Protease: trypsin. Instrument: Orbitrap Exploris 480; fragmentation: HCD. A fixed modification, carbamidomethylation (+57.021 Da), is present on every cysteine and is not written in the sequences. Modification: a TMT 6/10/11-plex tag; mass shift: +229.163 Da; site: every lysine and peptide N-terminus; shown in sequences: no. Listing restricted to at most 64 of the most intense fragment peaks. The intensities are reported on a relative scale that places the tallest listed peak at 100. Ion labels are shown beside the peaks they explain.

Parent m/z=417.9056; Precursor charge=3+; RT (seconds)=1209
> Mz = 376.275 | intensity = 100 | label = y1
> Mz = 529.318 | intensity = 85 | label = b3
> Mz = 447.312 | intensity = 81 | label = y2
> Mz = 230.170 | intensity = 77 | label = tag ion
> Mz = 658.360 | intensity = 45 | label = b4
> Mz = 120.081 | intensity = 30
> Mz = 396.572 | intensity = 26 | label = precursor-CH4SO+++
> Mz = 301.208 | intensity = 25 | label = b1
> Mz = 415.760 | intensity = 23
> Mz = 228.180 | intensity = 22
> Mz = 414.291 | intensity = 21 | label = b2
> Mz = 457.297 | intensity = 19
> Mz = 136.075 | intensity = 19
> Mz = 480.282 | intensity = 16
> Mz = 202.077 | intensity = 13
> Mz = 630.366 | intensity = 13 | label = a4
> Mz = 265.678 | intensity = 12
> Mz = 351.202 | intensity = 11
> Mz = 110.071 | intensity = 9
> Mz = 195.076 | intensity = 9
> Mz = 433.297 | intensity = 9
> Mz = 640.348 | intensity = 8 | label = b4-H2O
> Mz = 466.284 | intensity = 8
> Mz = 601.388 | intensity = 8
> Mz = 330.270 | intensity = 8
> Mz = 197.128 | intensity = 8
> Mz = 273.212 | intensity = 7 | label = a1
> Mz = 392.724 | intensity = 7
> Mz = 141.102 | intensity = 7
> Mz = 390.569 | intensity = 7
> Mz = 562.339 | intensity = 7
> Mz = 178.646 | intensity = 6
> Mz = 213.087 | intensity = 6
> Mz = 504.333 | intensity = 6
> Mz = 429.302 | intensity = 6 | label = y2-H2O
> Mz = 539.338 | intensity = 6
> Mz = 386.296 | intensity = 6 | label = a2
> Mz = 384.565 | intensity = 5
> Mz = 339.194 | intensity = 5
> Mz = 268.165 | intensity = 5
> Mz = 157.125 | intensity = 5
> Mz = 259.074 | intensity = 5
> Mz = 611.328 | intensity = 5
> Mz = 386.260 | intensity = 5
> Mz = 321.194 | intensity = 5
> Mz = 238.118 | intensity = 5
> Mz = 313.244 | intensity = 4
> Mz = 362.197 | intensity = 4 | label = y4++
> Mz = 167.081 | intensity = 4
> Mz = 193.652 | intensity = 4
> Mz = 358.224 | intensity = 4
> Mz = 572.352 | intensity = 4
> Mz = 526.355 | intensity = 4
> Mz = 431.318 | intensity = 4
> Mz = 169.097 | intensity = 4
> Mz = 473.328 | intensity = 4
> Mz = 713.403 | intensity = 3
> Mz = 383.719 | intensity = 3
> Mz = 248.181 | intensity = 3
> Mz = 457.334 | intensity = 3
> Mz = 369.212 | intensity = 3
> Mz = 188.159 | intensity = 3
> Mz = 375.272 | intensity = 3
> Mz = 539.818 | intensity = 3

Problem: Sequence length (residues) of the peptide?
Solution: 7 residues.

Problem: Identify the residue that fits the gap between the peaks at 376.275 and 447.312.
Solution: Observed 71.037, residue mass 71.037, matched to alanine (A).

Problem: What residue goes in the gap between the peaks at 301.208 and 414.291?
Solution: Between the peaks lies a gap of 113.083, matching leucine or isoleucine (L/I), for which the residue mass is 113.084.

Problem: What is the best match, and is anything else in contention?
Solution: AIDEM[Oxidation]AK - high

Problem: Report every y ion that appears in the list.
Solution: y1, y2 and y4.

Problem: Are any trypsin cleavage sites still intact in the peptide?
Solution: No, none.

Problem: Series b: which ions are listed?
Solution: b1, b2, b3 and b4.

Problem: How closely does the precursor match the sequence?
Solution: The computed m/z is 417.9055; the error is therefore +0.3 ppm.